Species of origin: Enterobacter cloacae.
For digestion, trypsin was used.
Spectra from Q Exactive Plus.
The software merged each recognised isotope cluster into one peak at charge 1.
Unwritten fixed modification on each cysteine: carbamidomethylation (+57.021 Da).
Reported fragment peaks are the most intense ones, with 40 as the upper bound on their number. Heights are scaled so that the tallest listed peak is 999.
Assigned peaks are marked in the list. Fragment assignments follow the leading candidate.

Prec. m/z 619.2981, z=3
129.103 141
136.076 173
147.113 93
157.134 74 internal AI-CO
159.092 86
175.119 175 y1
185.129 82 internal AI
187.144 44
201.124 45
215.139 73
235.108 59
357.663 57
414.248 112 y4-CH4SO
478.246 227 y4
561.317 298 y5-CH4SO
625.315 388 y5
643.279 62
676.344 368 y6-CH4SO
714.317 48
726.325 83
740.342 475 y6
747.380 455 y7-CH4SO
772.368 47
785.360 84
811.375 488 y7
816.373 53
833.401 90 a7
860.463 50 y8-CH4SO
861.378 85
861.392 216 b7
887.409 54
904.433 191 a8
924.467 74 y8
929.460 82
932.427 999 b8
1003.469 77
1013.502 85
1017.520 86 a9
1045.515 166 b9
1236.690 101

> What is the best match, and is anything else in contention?
1. FKDHDFAAIADFGM(ox)VR: very high, 99%